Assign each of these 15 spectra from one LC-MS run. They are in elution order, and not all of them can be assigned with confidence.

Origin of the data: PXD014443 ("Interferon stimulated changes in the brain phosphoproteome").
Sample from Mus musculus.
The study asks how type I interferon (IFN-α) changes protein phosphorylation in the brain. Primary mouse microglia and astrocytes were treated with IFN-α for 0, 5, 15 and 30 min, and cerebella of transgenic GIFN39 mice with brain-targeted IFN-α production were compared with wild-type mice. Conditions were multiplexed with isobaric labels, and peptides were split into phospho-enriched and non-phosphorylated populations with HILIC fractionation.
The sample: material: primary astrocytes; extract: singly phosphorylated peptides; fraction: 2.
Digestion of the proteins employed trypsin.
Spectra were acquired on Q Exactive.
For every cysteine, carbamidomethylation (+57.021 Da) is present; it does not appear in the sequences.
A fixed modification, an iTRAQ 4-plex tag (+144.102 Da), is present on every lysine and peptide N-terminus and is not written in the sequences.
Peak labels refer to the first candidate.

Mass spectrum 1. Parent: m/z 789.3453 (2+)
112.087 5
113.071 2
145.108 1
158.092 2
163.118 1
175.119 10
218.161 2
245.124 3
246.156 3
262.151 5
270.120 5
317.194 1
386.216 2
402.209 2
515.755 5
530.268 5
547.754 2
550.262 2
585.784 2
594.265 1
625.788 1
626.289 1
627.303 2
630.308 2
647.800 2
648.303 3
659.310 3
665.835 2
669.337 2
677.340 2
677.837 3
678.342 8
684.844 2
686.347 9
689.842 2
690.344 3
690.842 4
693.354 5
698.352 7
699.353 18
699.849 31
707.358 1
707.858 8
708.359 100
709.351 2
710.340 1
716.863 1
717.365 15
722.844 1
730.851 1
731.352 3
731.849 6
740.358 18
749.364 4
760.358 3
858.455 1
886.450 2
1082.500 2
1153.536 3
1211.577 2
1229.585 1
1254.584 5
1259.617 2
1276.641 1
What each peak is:
ion	m/z
y1 +R	175.119
y2 +S	262.151
y5 +QGM(ox)	594.265
y10^2	547.754
b1 +T	246.156
b2 +A	317.194
y1-NH3	158.092
y2-NH3	245.124
y4-CH4SO	402.209
y5-CH4SO	530.268
y6-CH4SO	659.310
y7-CH4SO	760.358
y10-CH4SO^2	515.755
b3-H3PO4	386.216
b8-H3PO4	886.450
a1	218.161
precursor-H3PO4^2	740.358
imm R-NH3	112.087
intact tag	145.108
ID: TAS(ph)GGRTEQGM(ox)SR
How sure: 85%
Precursor error: -1.7 ppm
Matched intensity: 21%
From protein: Serine/threonine-protein kinase TAO1 (Taok1, Q5F2E8)

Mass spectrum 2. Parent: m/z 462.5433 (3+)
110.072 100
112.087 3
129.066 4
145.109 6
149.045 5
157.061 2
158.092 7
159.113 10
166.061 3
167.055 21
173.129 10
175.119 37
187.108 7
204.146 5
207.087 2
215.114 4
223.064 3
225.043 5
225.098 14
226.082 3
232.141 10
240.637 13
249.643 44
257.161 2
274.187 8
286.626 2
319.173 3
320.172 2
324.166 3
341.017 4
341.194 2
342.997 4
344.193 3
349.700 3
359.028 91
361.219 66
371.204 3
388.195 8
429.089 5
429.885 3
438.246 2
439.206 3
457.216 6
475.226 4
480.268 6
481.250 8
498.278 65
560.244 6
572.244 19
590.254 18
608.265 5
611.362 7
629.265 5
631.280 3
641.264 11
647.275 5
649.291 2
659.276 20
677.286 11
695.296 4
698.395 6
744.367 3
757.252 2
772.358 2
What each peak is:
ion	m/z
y1 +R	175.119
y2 +V	274.187
y3 +S	361.219
y4 +H	498.278
y4^2	249.643
y5 +I	611.362
y6 +S	698.395
y6^2	349.700
b1 +S	232.141
b2 +S	319.173
y1-NH3	158.092
y2-NH3	257.161
y3-NH3	344.193
y4-H2O	480.268
y4-NH3	481.250
y4-H2O^2	240.637
b3-H3PO4	388.195
b4-H3PO4	475.226
b5-H3PO4	590.254
b6-H3PO4	677.286
b6-H2O	757.252
a1	204.146
precursor-H3PO4^3	429.885
int(SV-CO)	159.113
int(SV)	187.108
int(HS-H2O)	207.087
int(HS)	225.098
int(HSV)	324.166
imm H	110.072
imm R-NH3	112.087
intact tag	145.109
ID: SSS(ph)SDSIHSVR
How sure: 65%
Not ruled out: SSSS(ph)DSIHSVR (30%)
These differ only in where the modification sits.
From protein: Protein phosphatase Slingshot homolog 1 (Ssh1, Q76I79)

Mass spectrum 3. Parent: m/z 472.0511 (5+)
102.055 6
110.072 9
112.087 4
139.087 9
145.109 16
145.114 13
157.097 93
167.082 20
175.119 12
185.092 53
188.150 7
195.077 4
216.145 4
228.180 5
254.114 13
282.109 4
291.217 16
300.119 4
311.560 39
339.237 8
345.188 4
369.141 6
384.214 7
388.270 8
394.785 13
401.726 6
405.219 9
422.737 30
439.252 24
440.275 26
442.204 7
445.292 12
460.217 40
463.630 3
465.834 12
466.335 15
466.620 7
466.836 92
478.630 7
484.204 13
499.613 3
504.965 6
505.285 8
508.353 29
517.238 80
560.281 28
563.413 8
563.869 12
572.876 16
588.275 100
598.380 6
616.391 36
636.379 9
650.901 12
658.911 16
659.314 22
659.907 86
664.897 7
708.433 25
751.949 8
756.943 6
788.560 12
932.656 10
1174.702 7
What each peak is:
ion	m/z
y1 +K	291.217
y2 +K	563.413
y4 +PK	932.656
y4^2	466.836
y4^3	311.560
y9^3	505.285
b1 +A	216.145
b2 +E	345.188
b3 +D	460.217
b4 +G	517.238
b5 +A	588.275
b6 +A	659.314
y5-H3PO4^2	508.353
y6-H3PO4^2	572.876
y7-H3PO4^2	616.391
y8-H3PO4^2	659.907
y9-H3PO4^2	708.433
y10-H3PO4^2	751.949
b3-H2O	442.204
a1	188.150
a5	560.281
int(PS-CO)	157.097
int(PS-H2O)	167.082
int(PS)	185.092
imm E	102.055
intact tag	145.109
ID: AEDGAAPSPSSET(ph)PKKK
How sure: 99%
Precursor error: +0.9 ppm
Matched intensity: 69%
From protein: Myristoylated alanine-rich C-kinase substrate (Marcks, P26645)

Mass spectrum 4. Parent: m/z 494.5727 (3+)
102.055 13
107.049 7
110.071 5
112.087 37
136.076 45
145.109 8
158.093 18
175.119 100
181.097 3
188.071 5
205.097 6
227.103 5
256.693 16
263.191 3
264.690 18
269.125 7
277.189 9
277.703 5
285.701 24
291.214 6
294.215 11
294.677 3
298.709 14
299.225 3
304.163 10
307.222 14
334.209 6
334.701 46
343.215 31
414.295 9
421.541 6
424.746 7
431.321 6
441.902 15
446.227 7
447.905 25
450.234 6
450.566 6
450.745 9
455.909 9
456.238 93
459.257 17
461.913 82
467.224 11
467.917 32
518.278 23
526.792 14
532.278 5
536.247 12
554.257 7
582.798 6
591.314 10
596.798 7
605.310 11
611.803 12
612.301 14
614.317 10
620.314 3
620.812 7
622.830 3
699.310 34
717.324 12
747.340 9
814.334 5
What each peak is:
ion	m/z
y1 +R	175.119
y2 +E	304.163
y3 +Y	467.224
b2 +LR	414.295
b3^2 +R	285.701
b4^2 +D	343.215
b5^2 +Y	424.746
y1-NH3	158.093
y4-H3PO4	536.247
y5-H3PO4	699.310
y6-H3PO4	814.334
b3-NH3^2	277.189
b4-H2O^2	334.209
b4-NH3^2	334.701
b6-H3PO4^2	459.257
b8-H3PO4^2	605.310
precursor-H3PO4^3	461.913
imm E	102.055
imm R-NH3	112.087
imm Y	136.076
intact tag	145.109
ID: LRRDYS(ph)YER
How sure: 99%
Precursor error: +1.1 ppm
Matched intensity: 52%
From protein: Protein PRRC2A (Prrc2a, Q7TSC1)

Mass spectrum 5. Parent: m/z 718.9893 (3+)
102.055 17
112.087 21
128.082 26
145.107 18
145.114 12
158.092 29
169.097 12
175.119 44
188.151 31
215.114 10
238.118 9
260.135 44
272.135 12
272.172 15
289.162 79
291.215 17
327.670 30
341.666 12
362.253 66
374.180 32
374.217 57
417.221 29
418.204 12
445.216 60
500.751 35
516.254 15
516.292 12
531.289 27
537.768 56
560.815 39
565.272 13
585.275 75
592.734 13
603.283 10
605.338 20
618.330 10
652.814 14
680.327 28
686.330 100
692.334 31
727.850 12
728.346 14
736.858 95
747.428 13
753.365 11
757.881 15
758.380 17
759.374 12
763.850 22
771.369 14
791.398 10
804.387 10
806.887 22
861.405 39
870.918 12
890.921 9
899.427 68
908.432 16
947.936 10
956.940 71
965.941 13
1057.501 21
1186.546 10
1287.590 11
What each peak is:
ion	m/z
y1 +R	175.119
y3 +GG	289.162
y4 +E	418.204
y5 +I	531.289
y8 +GSE	804.387
y9 +G	861.405
y11^2 +GR	537.768
y13^2 +TE	652.814
y15^2 +PA	736.858
b1 +D	260.135
b3 +GG	374.180
b4 +A	445.216
b5 +A	516.254
y1-NH3	158.092
y2-NH3	215.114
y3-NH3	272.135
y11-NH3	1057.501
y12-NH3	1186.546
y13-NH3	1287.590
y15-H2O^2	727.850
y15-NH3^2	728.346
y16-H3PO4^2	771.369
y17-H3PO4^2	806.887
y19-H3PO4^2	870.918
y20-H3PO4^2	899.427
b6-H3PO4	585.275
b8-H3PO4	753.365
b16-H3PO4^2	763.850
a4	417.221
precursor-H3PO4^3	686.330
int(PA)	169.097
imm E	102.055
imm R-NH3	112.087
ID: DGGAAS(ph)PATEGRGGSEIEGGR
How sure: 99%
Precursor error: +0.0 ppm
Matched intensity: 60%
From protein: CLIP-associating protein 1 (Clasp1, Q80TV8)

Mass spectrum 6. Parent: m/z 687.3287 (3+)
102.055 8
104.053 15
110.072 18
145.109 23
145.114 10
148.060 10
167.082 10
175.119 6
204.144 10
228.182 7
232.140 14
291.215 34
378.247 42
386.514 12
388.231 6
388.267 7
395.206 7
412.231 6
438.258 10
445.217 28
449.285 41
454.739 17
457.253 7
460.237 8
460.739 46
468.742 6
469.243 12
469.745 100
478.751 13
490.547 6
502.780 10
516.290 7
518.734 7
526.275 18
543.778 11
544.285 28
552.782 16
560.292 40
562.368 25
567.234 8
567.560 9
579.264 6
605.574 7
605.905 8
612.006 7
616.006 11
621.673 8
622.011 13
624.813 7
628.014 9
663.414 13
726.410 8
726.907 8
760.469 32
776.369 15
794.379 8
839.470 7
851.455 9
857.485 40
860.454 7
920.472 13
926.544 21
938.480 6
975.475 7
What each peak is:
ion	m/z
y1 +K	291.215
y2 +S	378.247
y3 +A	449.285
y4 +L	562.368
y5 +T	663.414
y6 +P	760.469
b1 +S	232.140
b2 +Y	395.206
b6^2	518.734
y8-H3PO4	926.544
b5-H3PO4^2	412.231
b6-H3PO4	938.480
b6-H3PO4^2	469.745
a1	204.144
intact tag	145.109
ID: SYS(ph)SKDPS(ph)PTLASK
How sure: 55%
Not ruled out: SYSS(ph)KDPS(ph)PTLASK (40%)
These differ only in where the modification sits.
From protein: Signal-induced proliferation-associated 1-like protein 1 (Sipa1l1, Q8C0T5)

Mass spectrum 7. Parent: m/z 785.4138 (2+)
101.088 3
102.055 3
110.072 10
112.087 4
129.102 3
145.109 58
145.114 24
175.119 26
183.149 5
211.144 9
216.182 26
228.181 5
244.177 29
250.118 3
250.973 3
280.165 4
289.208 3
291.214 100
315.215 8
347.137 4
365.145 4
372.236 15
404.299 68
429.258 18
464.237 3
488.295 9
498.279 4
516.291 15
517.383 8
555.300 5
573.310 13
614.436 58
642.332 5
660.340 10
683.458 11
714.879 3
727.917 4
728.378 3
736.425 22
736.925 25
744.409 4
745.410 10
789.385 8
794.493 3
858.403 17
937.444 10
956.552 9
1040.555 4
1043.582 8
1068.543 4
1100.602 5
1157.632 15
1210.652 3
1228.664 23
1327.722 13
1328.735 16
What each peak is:
ion	m/z
y1 +K	291.214
y2 +L	404.299
y3 +L	517.383
y4 +P	614.436
b1 +V	244.177
b2 +A	315.215
b3 +G	372.236
b4 +G	429.258
b5 +S	516.291
b6 +G	573.310
b7 +S	660.340
b8 +E	789.385
y5-H3PO4	683.458
y8-H3PO4	956.552
y9-H3PO4	1043.582
y10-H3PO4	1100.602
y11-H3PO4	1157.632
y12-H3PO4	1228.664
b5-H2O	498.279
b6-H2O	555.300
b7-H2O	642.332
b9-H3PO4	858.403
b11-H3PO4	1068.543
a1	216.182
a5	488.295
precursor-H3PO4^2	736.425
int(PL-CO)	183.149
int(PL)	211.144
imm E	102.055
intact tag	145.109
precursor-H3PO4^2 13C	736.925
ID: VAGGSGSES(ph)PLLK
How sure: 99%
Precursor error: +4.8 ppm
Matched intensity: 78%
From protein: Phosphatidylserine synthase 2 (Ptdss2, Q9Z1X2)

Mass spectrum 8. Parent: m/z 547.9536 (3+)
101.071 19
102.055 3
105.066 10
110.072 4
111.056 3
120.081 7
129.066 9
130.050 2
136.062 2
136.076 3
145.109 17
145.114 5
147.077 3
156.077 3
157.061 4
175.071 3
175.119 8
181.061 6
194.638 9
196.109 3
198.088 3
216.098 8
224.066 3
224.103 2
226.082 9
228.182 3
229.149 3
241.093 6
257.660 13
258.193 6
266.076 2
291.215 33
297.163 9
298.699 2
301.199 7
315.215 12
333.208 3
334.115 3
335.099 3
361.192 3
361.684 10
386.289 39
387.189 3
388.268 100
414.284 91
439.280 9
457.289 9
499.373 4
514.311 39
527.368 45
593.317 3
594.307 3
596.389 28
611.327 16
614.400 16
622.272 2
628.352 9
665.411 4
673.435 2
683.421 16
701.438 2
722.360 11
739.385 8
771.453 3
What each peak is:
ion	m/z
y1 +K	291.215
y2 +P	388.268
y2^2	194.638
b1 +L	258.193
b2 +G	315.215
b3 +V	414.284
b4 +L	527.368
b5 +S	614.400
b6 +S	701.438
y3-H3PO4	457.289
y3-H3PO4^2	229.149
y4-H3PO4	514.311
y4-H3PO4^2	257.660
y5-H3PO4	628.352
b5-H2O	596.389
b6-H2O	683.421
a3	386.289
a4	499.373
a6	673.435
int(SS-CO)	147.077
int(SS-H2O)	157.061
int(SS)	175.071
int(SQ-H2O)	198.088
int(SQ)	216.098
imm Q	101.071
intact tag	145.109
ID: LGVLSSSQNGS(ph)PK
How sure: 99%
Precursor error: +0.7 ppm
Matched intensity: 73%
From protein: Polyhomeotic-like protein 3 (Phc3, Q8CHP6)

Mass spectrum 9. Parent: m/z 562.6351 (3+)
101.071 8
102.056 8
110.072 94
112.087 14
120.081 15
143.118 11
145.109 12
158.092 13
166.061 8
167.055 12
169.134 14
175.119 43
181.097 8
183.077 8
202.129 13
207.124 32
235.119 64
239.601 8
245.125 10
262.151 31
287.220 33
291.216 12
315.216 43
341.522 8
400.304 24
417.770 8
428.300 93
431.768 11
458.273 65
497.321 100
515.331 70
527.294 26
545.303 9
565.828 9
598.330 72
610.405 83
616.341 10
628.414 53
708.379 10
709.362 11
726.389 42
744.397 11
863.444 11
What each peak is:
ion	m/z
y1 +R	175.119
y2 +S	262.151
y4 +PV	458.273
b1 +G	202.129
b2 +I	315.216
b3 +L	428.300
b4 +S	515.331
b5 +L	628.414
b7^2 +PH	431.768
y1-NH3	158.092
y2-NH3	245.125
y5-H3PO4	527.294
y6-H3PO4	598.330
y7-H3PO4	726.389
y8-H3PO4	863.444
b4-H2O	497.321
b5-H2O	610.405
b10-H3PO4^2	565.828
a2	287.220
a3	400.304
int(PH-CO)	207.124
int(PH)	235.119
imm Q	101.071
imm H	110.072
imm R-NH3	112.087
intact tag	145.109
ID: GILSLPHQAS(ph)PVSR
How sure: 99%
Precursor error: +3.0 ppm
Matched intensity: 86%
From protein: E3 SUMO-protein ligase PIAS1 (Pias1, O88907)

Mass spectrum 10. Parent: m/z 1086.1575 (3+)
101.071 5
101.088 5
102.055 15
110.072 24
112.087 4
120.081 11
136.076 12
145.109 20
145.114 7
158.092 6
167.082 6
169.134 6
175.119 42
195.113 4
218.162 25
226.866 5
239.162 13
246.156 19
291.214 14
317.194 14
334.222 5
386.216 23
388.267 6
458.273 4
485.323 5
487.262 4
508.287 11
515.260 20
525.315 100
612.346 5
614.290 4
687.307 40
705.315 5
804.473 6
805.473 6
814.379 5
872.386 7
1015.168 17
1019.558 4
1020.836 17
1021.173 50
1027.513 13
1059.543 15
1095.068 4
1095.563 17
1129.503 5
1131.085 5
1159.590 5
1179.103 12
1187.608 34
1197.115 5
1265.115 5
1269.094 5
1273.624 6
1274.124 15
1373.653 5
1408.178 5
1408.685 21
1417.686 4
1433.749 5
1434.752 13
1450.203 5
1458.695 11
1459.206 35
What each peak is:
ion	m/z
y1 +R	175.119
y5	525.315
y6 +S	612.346
b1 +T	246.156
b2 +A	317.194
y1-NH3	158.092
y5-NH3	508.287
y8-H2O	804.473
y11-H3PO4	1019.558
y15-H3PO4	1433.749
y24-H3PO4^2	1059.543
y25-H3PO4^2	1095.068
y28-H3PO4^2	1187.608
y30-H3PO4^2	1273.624
b3-H3PO4	386.216
b4-H3PO4	515.260
b6-H3PO4	687.307
b9-H3PO4	872.386
b19-H3PO4^2	814.379
a1	218.162
imm E	102.055
imm R-NH3	112.087
intact tag	145.109
y30-H3PO4^2 13C	1274.124
ID: TAS(ph)EGDGGAAGGAGTAGGRPMSVAGS(ph)PLSPGPVR
How sure: 60%
Not ruled out: TAS(ph)EGDGGAAGGAGTAGGRPMSVAGSPLS(ph)PGPVR (25%)
These differ only in where the modification sits.
From protein: Insulin receptor substrate 2 (Irs2, P81122)

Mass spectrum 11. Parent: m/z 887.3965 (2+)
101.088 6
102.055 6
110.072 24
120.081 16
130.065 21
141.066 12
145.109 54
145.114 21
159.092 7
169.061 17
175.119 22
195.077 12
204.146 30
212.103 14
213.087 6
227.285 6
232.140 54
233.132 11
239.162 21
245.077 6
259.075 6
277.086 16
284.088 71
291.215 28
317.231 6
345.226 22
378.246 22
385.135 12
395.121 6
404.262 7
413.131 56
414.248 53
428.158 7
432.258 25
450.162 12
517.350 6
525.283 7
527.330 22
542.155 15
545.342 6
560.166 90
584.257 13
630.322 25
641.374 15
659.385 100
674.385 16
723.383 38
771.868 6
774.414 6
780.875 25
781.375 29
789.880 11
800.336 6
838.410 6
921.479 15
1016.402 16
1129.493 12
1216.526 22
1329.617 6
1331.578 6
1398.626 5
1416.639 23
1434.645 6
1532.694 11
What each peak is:
ion	m/z
b1 +S	232.140
b2 +L	345.226
b3 +S	432.258
b4 +L	545.342
b5 +E	674.385
y2-H2O	213.087
y12-H3PO4	1331.578
b3-H2O	414.248
b4-H2O	527.330
b11-H3PO4^2	630.322
b13-H3PO4^2	780.875
a1	204.146
a2	317.231
a3	404.262
a4	517.350
precursor-H3PO4^2	838.410
imm E	102.055
imm W	159.092
intact tag	145.109
b13-H3PO4^2 13C	781.375
ID: SLSLES(ph)TDRGSWDP
How sure: 50%
Not ruled out: SLSLESTDRGS(ph)WDP (25%); SLSLEST(ph)DRGSWDP (20%)
These differ only in where the modification sits.
From protein: Serine/threonine-protein kinase MRCK alpha (Cdc42bpa, Q3UU96)

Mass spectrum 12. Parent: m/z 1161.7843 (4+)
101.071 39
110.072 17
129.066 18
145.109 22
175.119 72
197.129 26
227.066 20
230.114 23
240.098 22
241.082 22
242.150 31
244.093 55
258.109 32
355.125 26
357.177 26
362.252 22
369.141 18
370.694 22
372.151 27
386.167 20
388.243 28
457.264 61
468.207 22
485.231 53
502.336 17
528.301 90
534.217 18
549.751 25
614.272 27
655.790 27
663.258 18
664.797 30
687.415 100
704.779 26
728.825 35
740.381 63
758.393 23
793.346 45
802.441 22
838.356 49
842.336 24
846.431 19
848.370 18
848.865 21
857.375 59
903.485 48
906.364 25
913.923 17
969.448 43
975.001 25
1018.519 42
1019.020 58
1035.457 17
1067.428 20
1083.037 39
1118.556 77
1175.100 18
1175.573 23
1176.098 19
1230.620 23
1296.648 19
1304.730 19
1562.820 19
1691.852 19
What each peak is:
ion	m/z
y1 +R	175.119
y4 +TLL	502.336
y6 +NA	687.415
y7 +D	802.441
y8 +T	903.485
y10 +EK	1304.730
y12 +EE	1562.820
y13 +E	1691.852
y13^2	846.431
y16^2 +GSI	975.001
y17^2 +S	1018.519
y18^2 +E	1083.037
y19^2 +A	1118.556
y20^2 +I	1175.100
y22^2 +DQ	1296.648
b2 +SR	388.243
b6	838.356
b9 +GGD	1067.428
b9^2	534.217
b11^2 +EE	663.258
b14^2 +TQE	842.336
b15^2 +Q	906.364
y21-NH3^2	1230.620
b3-H3PO4	457.264
b4-H3PO4	528.301
b6-H3PO4	740.381
b6-H3PO4^2	370.694
b9-H3PO4	969.448
b9-H3PO4^2	485.231
b10-H3PO4^2	549.751
b11-H3PO4^2	614.272
b12-H3PO4^2	664.797
b12-H2O^2	704.779
b13-H3PO4^2	728.825
b14-H3PO4^2	793.346
b15-H3PO4^2	857.375
b16-H3PO4^2	913.923
b18-H3PO4^2	1035.457
int(TQ)	230.114
int(QE-H2O)	240.098
int(QL)	242.150
int(QD)	244.093
int(QE)	258.109
int(LQD)	357.177
int(QDQ)	372.151
int(QEQ)	386.167
imm Q	101.071
intact tag	145.109
y17^2 13C	1019.020
ID: SRS(ph)APDGGDEETQEQLQDQIAESGSIEEEEKTDNATLLR
How sure: 85%
Not ruled out: S(ph)RSAPDGGDEETQEQLQDQIAESGSIEEEEKTDNATLLR (10%)
These differ only in where the modification sits.
Precursor error: -3.4 ppm
Matched intensity: 84%
From protein: WD repeat and FYVE domain-containing protein 3 (Wdfy3, Q6VNB8)

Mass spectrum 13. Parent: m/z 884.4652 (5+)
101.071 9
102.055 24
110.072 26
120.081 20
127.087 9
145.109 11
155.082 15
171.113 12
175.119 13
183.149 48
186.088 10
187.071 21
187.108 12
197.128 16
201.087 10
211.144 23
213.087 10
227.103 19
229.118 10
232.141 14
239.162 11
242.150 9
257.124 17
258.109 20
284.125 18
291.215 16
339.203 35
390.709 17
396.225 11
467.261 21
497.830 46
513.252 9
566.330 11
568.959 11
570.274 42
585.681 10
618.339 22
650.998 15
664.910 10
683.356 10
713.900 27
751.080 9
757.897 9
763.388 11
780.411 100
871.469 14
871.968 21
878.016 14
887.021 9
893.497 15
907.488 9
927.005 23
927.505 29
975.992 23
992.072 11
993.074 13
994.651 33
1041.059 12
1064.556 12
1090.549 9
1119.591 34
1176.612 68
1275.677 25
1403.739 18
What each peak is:
ion	m/z
y1 +R	175.119
y2 +G	232.141
y5 +GSH	513.252
y6 +G	570.274
y7 +L	683.356
y8 +P	780.411
y8^2	390.709
y9 +L	893.497
y11 +PE	1119.591
y12 +G	1176.612
y13 +V	1275.677
y15 +GA	1403.739
y18^2 +PLQ	871.469
b14^2	975.992
b14^3	650.998
y8-NH3	763.388
b6-H3PO4	994.651
b6-H3PO4^2	497.830
b10-H3PO4^2	713.900
b14-H3PO4^2	927.005
b16-H3PO4^2	1041.059
int(GP-CO)	127.087
int(GP)	155.082
int(LG)	171.113
int(PL-CO)	183.149
int(QG)	186.088
int(GE)	187.071
int(EA)	201.087
int(PL)	211.144
int(PE)	227.103
int(LD)	229.118
int(LQ)	242.150
int(QGA)	257.124
int(AGE)	258.109
int(GPE)	284.125
int(PLQ)	339.203
int(PLQG)	396.225
int(PLQGA)	467.261
int(PLQGAV)	566.330
imm Q	101.071
imm E	102.055
imm H	110.072
intact tag	145.109
y18^2 13C	871.968
b14-H3PO4^2 13C	927.505
ID: RKPRVS(ph)PPAS(ph)PTLDVELGAGEAPLQGAVGPELPLGGSHGR
How sure: 90%
Precursor error: +7.8 ppm
Matched intensity: 81%
From protein: E3 ubiquitin-protein ligase SH3RF1 (Sh3rf1, Q69ZI1)

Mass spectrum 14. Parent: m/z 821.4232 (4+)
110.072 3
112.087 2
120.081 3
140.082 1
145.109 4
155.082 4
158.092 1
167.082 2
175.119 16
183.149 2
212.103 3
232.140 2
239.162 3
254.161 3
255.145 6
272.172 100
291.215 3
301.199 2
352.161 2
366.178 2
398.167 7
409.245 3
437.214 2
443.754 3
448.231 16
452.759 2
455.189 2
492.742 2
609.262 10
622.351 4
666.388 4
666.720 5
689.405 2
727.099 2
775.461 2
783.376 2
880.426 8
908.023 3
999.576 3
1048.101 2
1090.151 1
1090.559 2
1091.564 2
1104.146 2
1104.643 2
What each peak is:
ion	m/z
y1 +R	175.119
y2 +P	272.172
y9	783.376
y10 +P	880.426
y12 +PL	1090.559
b1 +S	232.140
y1-NH3	158.092
y2-H2O	254.161
y2-NH3	255.145
b3-H3PO4	448.231
b5-H3PO4^2	409.245
b6-H3PO4^2	452.759
b6-H2O^2	492.742
b9-H3PO4^2	622.351
b13-H3PO4^2	908.023
int(PG)	155.082
int(PGG)	212.103
int(PGGPG)	366.178
int(PGAGD)	398.167
int(PGGPGA)	437.214
imm R-NH3	112.087
imm F	120.081
intact tag	145.109
y12 13C	1091.564
ID: SFS(ph)PKSPLELGEKLS(ph)PLPGGPGAGDPR
How sure: 85%
Precursor error: +5.3 ppm
Matched intensity: 77%
From protein: NGFI-A-binding protein 2 (Nab2, Q61127)

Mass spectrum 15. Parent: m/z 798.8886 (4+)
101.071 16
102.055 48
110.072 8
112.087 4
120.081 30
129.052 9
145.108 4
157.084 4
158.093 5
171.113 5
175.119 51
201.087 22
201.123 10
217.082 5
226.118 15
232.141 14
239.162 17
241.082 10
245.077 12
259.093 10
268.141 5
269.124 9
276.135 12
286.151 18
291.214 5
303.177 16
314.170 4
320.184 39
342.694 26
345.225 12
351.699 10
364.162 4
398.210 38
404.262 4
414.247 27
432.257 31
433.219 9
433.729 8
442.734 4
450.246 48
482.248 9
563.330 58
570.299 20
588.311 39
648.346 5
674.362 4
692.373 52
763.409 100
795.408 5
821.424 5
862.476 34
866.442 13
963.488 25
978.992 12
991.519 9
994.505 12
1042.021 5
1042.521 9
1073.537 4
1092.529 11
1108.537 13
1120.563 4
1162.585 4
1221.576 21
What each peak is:
ion	m/z
y1 +R	175.119
y2 +Q	303.177
y3 +F	450.246
y4 +L	563.330
y5 +E	692.373
y6 +A	763.409
y7 +V	862.476
y8 +E	991.519
y9 +E	1120.563
y18^2	1042.021
b1 +S	232.141
b2 +L	345.225
b3 +S	432.257
y1-NH3	158.093
y2-NH3	286.151
y3-NH3	433.219
y5-H2O	674.362
b3-H2O	414.247
b5-H3PO4	588.311
a3	404.262
int(VA)	171.113
int(AE)	201.087
int(LS)	201.123
int(DE-CO)	217.082
int(PQ)	226.118
int(EE-H2O)	241.082
int(DE)	245.077
int(EE)	259.093
int(FQ)	276.135
int(AEL)	314.170
int(PPRPAE)	648.346
imm Q	101.071
imm E	102.055
imm R-NH3	112.087
imm F	120.081
intact tag	145.108
y18^2 13C	1042.521
ID: SLSSS(ph)PQAQPPRPAELSDEEVAELFQR
How sure: 65%
Not ruled out: SLSS(ph)SPQAQPPRPAELSDEEVAELFQR (35%)
These differ only in where the modification sits.
From protein: GRIP1-associated protein 1 (Gripap1, Q8VD04)